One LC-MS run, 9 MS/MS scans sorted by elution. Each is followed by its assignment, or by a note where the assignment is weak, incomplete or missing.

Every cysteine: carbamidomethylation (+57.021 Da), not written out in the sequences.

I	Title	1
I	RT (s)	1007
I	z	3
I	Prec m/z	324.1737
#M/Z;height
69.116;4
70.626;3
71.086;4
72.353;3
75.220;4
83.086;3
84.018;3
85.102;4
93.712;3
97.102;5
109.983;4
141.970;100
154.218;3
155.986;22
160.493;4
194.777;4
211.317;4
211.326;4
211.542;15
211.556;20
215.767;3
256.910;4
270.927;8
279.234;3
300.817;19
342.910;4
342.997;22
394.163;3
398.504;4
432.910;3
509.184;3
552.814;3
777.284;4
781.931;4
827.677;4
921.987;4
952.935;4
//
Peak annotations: -
Proposed peptides: not identified

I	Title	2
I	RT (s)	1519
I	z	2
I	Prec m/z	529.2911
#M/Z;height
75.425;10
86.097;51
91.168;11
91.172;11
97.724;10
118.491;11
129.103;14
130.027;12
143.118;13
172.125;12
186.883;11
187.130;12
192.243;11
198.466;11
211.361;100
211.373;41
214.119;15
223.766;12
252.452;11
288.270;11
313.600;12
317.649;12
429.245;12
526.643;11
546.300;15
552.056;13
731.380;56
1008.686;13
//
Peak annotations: 86.097 (L/I immonium); 129.103 (a2); 214.119 (b3); 546.300 (y6); 731.380 (y8)
Proposed peptides:
1) GVGIGQGAVSGR, probability 80%

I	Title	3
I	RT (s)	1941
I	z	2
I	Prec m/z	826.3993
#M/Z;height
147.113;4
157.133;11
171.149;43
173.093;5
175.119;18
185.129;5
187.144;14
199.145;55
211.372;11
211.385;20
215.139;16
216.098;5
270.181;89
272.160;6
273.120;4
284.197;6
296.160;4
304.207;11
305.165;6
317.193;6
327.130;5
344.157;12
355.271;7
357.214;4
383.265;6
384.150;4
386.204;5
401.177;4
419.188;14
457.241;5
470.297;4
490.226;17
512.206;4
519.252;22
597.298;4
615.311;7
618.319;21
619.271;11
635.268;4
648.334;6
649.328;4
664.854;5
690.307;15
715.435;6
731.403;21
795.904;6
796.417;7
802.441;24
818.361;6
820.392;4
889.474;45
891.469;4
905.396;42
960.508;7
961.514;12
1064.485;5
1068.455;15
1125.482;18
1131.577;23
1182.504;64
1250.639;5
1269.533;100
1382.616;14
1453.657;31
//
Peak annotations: -
Proposed peptides: unknown

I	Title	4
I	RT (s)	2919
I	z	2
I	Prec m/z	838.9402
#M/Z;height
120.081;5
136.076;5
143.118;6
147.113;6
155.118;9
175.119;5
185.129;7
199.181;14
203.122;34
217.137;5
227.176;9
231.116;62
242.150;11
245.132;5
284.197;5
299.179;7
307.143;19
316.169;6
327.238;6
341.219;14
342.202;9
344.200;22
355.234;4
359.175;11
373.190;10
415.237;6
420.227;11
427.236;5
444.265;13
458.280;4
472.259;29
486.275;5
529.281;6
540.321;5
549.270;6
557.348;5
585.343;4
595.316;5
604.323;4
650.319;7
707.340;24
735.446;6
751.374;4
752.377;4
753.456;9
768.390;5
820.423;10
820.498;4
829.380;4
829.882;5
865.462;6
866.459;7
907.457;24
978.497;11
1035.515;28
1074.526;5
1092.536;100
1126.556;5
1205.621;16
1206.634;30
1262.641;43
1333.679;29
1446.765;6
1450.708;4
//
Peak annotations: 147.113 (y1); 185.129 (internal IA); 203.122 (a2); 217.137 (internal MI-CO); 231.116 (b2); 242.150 (internal IAG); 245.132 (internal MI); 307.143 (y2); 316.169 (internal MIA); 344.200 (b3); 355.234 (internal IAGI); 373.190 (internal MIAG); 415.237 (b4); 420.227 (y3); 444.265 (a5); 472.259 (b5); 549.270 (y4); 557.348 (a6); 585.343 (b6); 650.319 (y5); 707.340 (y6); 820.423 (y7); 907.457 (y8); 978.497 (y9); 1035.515 (y10); 1074.526 (y11-H2O); 1092.536 (y11); 1205.621 (y12); 1262.641 (y13); 1333.679 (y14); 1446.765 (y15)
Proposed peptides:
1) VMIAGIGGASLGTEICK, probability 99%
Residues the ladder does not order: V1-M2

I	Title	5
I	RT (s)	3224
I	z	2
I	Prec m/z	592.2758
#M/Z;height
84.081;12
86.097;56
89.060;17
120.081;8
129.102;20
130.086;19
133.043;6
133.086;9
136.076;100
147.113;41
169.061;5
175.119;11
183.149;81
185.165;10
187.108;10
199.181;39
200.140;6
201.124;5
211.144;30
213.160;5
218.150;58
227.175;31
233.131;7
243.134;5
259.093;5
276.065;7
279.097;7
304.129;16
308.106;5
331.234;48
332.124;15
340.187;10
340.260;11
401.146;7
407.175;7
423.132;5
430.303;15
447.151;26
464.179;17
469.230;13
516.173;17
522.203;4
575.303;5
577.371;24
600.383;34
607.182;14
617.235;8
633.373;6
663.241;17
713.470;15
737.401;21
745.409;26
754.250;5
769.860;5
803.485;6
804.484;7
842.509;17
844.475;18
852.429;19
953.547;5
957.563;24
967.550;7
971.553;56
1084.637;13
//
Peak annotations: -
Proposed peptides: no confident match
A peptide near this m/z would explain some peaks: LILVGLGEIEK, charge 2, m/z 592.37; its peaks: 147.113 (y1); 227.175 (b2); 340.260 (b3); 575.303 (y5); 745.409 (y7); 844.475 (y8); 957.563 (y9)

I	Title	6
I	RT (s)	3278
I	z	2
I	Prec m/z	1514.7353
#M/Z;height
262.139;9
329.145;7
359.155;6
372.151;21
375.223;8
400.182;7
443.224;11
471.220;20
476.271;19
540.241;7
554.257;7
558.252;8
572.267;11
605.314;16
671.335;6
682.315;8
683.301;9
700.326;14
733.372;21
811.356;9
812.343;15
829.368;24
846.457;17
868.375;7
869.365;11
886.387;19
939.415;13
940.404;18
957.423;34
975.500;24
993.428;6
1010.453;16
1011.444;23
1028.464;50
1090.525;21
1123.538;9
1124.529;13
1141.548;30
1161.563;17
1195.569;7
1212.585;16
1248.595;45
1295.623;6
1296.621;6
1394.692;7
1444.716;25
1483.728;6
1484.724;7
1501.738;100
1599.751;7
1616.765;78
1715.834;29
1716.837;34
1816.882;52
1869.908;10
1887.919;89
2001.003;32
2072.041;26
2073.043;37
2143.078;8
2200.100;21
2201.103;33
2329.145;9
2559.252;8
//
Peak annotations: 262.139 (y2); 329.145 (internal NDV); 359.155 (internal TQE); 372.151 (b4); 375.223 (y3); 400.182 (internal ANDV); 443.224 (a5); 471.220 (b5); 476.271 (y4); 554.257 (b6-H2O); 572.267 (b6); 605.314 (y5); 682.315 (b7-H2O); 683.301 (b7-NH3); 700.326 (b7); 733.372 (y6); 811.356 (b8-H2O); 812.343 (b8-NH3); 829.368 (b8); 846.457 (y7); 868.375 (b9-H2O); 869.365 (b9-NH3); 886.387 (b9); 939.415 (b10-H2O); 940.404 (b10-NH3); 957.423 (b10); 975.500 (y8); 1010.453 (b11-H2O); 1011.444 (b11-NH3); 1028.464 (b11); 1090.525 (y9); 1123.538 (b12-H2O); 1124.529 (b12-NH3); 1141.548 (b12); 1161.563 (y10); 1195.569 (b13-NH3); 1212.585 (b13); 1248.595 (y11); 1295.623 (b14-H2O); 1296.621 (b14-H2O 13C); 1394.692 (b15-H2O); 1444.716 (y13); 1483.728 (y14-H2O); 1484.724 (y14-NH3); 1501.738 (y14); 1599.751 (y15-NH3); 1616.765 (y15); 1715.834 (y16); 1716.837 (y16 13C); 1816.882 (y17); 1869.908 (y18-H2O); 1887.919 (y18); 2001.003 (y19); 2072.041 (y20); 2073.043 (y20 13C); 2143.078 (y21); 2200.100 (y22); 2201.103 (y22 13C); 2329.145 (y23)
Proposed peptides:
1) AANDVTQEGAAIATVDGPVSADELQETLDK, probability 99%
Residues the ladder does not order: A1-D4, P18-V19, D29-K30

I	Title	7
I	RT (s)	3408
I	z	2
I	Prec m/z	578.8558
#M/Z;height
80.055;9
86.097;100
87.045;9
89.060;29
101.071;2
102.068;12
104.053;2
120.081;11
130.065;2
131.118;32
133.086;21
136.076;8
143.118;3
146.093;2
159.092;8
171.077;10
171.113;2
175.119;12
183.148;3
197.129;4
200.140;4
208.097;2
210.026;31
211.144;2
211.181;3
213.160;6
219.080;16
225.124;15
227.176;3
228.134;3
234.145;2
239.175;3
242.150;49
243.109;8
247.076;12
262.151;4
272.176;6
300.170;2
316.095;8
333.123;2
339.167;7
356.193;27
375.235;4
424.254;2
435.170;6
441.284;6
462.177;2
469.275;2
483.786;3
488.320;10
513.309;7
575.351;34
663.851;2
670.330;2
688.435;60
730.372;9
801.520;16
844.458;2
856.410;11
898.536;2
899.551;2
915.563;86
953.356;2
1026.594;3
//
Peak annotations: 86.097 (L/I immonium); 101.071 (Q immonium); 175.119 (y1); 200.140 (internal NI-CO); 225.124 (b2-NH3); 227.176 (internal IL); 228.134 (internal NI); 242.150 (b2); 243.109 (internal QN); 262.151 (y2); 339.167 (b3-NH3); 356.193 (b3); 375.235 (y3); 441.284 (a4); 469.275 (b4); 488.320 (y4); 513.309 (y9-H2O²⁺); 575.351 (y5); 688.435 (y6); 801.520 (y7); 898.536 (y8-NH3); 915.563 (y8); 1026.594 (y9-NH3)
Proposed peptides:
1) LQNILSLISR, probability 99%
Residues the ladder does not order: L1-Q2

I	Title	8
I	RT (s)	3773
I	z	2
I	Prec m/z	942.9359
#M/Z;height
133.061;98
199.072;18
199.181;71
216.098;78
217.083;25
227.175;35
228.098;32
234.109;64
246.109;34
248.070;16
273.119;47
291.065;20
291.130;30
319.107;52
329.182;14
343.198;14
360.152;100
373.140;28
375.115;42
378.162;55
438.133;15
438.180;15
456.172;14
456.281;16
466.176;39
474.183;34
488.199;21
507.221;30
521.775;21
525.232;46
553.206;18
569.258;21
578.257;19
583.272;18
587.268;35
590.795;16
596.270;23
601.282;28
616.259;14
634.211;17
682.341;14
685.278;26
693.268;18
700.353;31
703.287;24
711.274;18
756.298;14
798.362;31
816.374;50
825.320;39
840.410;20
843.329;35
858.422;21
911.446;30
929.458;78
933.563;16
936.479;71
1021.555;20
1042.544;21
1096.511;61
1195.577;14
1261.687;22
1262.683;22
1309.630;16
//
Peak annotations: -
Proposed peptides: no confident match

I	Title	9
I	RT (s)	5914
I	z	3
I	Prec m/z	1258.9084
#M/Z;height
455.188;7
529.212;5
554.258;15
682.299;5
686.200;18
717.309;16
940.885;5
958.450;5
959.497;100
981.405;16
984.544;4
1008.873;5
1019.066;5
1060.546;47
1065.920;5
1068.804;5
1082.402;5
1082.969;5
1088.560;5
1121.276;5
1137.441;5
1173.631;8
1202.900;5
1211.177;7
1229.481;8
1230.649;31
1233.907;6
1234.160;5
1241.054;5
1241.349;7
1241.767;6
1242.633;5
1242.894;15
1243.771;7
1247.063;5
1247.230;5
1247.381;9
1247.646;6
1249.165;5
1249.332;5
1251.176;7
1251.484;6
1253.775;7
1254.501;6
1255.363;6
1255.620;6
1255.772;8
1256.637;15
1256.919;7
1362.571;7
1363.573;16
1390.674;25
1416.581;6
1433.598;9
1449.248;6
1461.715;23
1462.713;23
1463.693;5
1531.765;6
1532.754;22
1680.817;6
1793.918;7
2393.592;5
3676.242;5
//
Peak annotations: -
Proposed peptides: not identified

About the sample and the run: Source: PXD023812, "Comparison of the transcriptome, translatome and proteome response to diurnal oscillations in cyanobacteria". Organism of origin: Synechocystis sp. PCC 6803 substr. GT-I. The study asks why oscillating transcription under day-night cycles does not translate into oscillating protein levels in cyanobacteria. Synechocystis sp. PCC 6803 was grown in a turbidostat photobioreactor under an artificial sinusoidal day-night light regime and sampled at five diurnal time points in duplicate. The runs are the shotgun proteomics layer of a transcriptome, translatome and proteome comparison. Sample details: strain: PCC 6803 substrain GT-I; material: cells; medium: BG-11; setting: turbidostat photobioreactor, artificial day-night light regime, 7% CO2. Protease: trypsin. These are HCD spectra acquired on Q Exactive HF.